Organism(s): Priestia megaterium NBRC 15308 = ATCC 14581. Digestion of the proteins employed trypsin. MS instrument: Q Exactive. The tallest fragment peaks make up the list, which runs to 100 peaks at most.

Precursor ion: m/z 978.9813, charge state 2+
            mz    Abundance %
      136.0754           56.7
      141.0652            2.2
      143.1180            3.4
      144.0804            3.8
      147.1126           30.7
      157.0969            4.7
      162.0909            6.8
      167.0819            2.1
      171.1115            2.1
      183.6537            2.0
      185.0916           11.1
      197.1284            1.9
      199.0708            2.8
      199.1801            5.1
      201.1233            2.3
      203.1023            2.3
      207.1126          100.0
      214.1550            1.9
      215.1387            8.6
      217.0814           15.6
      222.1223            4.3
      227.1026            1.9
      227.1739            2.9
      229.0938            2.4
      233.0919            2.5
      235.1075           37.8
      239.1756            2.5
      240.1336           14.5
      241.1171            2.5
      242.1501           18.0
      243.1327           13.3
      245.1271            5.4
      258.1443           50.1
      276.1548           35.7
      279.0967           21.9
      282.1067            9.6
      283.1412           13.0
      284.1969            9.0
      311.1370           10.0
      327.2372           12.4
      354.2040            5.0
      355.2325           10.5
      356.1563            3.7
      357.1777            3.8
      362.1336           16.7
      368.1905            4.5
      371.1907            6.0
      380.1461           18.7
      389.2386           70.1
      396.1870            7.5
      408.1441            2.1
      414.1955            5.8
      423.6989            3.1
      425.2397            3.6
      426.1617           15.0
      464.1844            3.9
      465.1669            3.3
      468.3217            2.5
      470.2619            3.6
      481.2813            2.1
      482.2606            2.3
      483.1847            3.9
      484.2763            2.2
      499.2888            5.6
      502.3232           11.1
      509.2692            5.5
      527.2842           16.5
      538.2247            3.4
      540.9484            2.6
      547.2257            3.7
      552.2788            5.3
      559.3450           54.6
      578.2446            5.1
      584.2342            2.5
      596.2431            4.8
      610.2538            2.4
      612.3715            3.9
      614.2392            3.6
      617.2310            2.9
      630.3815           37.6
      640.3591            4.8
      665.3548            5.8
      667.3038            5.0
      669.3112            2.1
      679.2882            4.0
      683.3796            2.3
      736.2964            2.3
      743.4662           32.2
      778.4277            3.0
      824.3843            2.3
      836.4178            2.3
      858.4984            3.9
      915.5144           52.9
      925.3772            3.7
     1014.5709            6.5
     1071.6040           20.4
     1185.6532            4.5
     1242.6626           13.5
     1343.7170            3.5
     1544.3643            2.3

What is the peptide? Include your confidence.
SFYDTTGNGVGDIAGIIEK, high, 99%

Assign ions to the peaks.
207.1126 [a2] | 389.2386 [y3] | 136.0754 [imm Y] | 559.3450 [y5] | 915.5144 [y9] | 258.1443 [y2-H2O] | 235.1075 [b2] | 630.3815 [y6] | 276.1548 [y2] | 743.4662 [y7] | 147.1126 [y1] | 279.0967 [YD internal] | 1071.6040 [y11] | 380.1461 [YDT internal] | 242.1501 [IAG internal] | 362.1336 [YDT-H2O internal] | 217.0814 [DT internal] | 1242.6626 [y13] | 243.1327 [IE internal] | 283.1412 [FY-CO internal] | 502.3232 [y4] | 185.0916 [TT-H2O internal] | 355.2325 [IAGI internal] | 311.1370 [FY internal] | 284.1969 [GII internal] | 215.1387 [IE-CO internal] | 199.1801 [II-CO internal] | 157.0969 [GV internal] | 1185.6532 [y12] | 612.3715 [y6-H2O] | 858.4984 [y8] | 357.1777 [GDIA internal] | 614.2392 [b5] | 1343.7170 [y14] | 143.1180 [GI-CO internal] | 227.1739 [II internal] | 199.0708 [DT-H2O internal] | 229.0938 [GNG internal] | 203.1023 [TT internal] | 171.1115 [GI internal]

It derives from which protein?
Alpha,alpha-phosphotrehalase (treC, A0A0B6ACR6), residues 18 to 36.

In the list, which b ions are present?
b2 and b5.

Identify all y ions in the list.
y1, y2, y3, y4, y5, y6, y7, y8, y9, y11, y12, y13 and y14.

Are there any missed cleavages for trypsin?
No missed sites.